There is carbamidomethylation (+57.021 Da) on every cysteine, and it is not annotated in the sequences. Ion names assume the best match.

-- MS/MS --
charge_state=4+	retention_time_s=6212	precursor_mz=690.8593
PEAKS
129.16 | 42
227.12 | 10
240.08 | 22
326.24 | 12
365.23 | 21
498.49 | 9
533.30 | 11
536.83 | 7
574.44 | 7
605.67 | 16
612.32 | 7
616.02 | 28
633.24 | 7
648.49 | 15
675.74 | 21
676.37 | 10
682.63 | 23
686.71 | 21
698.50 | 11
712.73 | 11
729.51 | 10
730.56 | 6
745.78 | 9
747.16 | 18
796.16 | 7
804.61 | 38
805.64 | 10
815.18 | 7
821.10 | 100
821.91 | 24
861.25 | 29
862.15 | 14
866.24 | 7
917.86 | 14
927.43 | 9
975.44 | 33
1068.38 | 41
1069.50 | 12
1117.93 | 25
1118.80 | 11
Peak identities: y4 = 533.30, y6 = 729.51, y6++ = 365.23, y7 = 866.24, y10++ = 633.24, y11++ = 682.63, y12++ = 747.16, y13++ = 804.61, y13+++ = 536.83, y14++ = 861.25, y14+++ = 574.44, y15++ = 917.86, y15+++ = 612.32, y16++ = 975.44, y17++ = 1068.38, y17+++ = 712.73, y18++ = 1117.93, y18+++ = 745.78, y20+++ = 821.10, b7 = 927.43, y8++ or y12+++ = 498.49, parent-H2O++++ = 686.71
Peptide: EK[Carbamyl]PEVWDILDEVIREHPVMLNR
Assignment confidence: very weak, 20%
Alternatives: [Carbamyl]-EKPEVWDILDEVIREHPVMLNR - very weak, 5%
Same sequence; the site is what is uncertain.

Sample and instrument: The sample was obtained from Methylorubrum extorquens PA1. Conditions of this sample: strain: PA1; material: bacterial cells. Digestion protease: trypsin. Instrument: Orbitrap Fusion; fragmentation: HCD. Low-resolution MS/MS; allow 0.5 m/z on fragment masses.